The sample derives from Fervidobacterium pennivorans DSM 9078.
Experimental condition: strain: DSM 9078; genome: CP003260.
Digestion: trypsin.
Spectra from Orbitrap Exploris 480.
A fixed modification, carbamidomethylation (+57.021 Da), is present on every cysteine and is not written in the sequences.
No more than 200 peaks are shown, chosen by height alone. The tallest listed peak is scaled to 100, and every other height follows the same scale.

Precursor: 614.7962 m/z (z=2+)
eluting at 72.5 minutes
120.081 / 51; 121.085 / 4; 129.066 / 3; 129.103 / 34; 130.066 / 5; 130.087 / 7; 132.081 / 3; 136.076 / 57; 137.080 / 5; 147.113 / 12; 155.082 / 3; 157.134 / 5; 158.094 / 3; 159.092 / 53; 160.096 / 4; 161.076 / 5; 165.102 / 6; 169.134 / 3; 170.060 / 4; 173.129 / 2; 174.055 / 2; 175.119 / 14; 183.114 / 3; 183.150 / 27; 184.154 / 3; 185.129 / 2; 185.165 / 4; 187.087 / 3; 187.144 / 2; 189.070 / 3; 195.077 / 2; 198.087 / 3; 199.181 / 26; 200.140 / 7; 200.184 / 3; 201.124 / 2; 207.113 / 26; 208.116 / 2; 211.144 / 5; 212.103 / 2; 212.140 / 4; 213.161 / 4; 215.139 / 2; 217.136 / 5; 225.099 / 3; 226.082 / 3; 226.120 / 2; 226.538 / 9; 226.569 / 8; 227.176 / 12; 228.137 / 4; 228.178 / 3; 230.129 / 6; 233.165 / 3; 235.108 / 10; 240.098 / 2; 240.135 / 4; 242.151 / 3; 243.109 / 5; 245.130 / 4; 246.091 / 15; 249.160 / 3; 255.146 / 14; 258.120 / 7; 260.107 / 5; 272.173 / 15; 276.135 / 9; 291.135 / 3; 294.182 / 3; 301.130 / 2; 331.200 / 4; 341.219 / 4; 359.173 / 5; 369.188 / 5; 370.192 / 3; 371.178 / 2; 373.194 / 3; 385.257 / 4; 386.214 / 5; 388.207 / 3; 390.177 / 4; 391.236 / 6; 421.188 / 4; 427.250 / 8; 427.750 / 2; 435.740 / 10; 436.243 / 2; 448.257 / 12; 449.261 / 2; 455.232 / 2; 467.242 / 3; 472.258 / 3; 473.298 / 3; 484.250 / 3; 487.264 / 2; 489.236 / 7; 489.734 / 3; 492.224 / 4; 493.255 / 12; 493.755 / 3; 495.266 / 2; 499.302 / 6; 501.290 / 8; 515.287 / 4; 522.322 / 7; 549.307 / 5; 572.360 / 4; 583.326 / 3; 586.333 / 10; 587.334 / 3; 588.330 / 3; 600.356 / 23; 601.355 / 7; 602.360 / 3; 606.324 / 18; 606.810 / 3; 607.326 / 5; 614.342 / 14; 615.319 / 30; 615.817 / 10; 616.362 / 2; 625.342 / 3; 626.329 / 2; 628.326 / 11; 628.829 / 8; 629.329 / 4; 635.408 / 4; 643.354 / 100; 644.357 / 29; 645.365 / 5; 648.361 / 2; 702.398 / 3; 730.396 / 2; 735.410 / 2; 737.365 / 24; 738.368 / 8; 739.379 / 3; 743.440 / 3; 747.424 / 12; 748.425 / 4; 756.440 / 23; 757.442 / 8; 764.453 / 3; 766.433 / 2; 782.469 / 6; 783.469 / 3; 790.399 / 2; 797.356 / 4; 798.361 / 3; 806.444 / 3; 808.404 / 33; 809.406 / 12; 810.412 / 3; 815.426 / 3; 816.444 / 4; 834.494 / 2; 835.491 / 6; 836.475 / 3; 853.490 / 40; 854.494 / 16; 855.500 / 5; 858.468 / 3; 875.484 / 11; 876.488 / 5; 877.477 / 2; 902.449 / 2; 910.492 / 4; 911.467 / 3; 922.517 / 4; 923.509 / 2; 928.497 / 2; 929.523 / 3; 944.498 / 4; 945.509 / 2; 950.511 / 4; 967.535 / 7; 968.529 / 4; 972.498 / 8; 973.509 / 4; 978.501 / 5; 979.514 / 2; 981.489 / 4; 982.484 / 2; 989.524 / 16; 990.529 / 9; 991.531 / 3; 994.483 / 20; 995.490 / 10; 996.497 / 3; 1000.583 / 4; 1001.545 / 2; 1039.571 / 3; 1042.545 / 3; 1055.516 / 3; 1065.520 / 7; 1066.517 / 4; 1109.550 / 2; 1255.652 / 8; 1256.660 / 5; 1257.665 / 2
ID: YAWAMGTGPFK
Est. probability: 99%
Other candidates: none
Modified residues: none
Chemical formula: C59H81N13O14S
Theoretical neutral mass: 1227.5747 Da
Matched intensity: 32%
Bond coverage: 10 of 10
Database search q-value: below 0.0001
Protein match: ABC-type dipeptide transport system, periplasmic component (Ferpe_0761, H9UBI5)
Organism: Fervidobacterium pennivorans
Termini: one end was not made by the enzyme
Stretches of unproven order: none
Peak identities: 136.08 [immonium Y] | 159.09 [immonium W] | 120.08 [immonium F] | 129.10 [y1-H2O] | 808.40 [y8] | 207.11 [a2] | 737.37 [y7] | 994.48 [y9] | 606.32 [y6] | 809.41 [y8 M+1] | 147.11 [y1] | 448.26 [y4] | 235.11 [b2] | 995.49 [y9 M+1] | 738.37 [y7 M+1] | 130.09 [y1-NH3] | 1065.52 [y10] | 489.24 [y9-NH3²⁺] | 391.24 [y3] | 369.19 [y7²⁺] | 260.11 [internal-AMG] | 549.31 [y5] | 137.08 [immonium Y M+1] | 607.33 [y6 M+1] | 160.10 [immonium W M+1] | 121.09 [immonium F M+1] | 421.19 [b3] | 1066.52 [y10 M+1] | 492.22 [b4] | 810.41 [y8 M+2] | 489.73 [y9-NH3²⁺ M+1] | 996.50 [y9 M+2] | 294.18 [y2] | 449.26 [y4 M+1] | 208.12 [a2 M+1] | 790.40 [y8-H2O]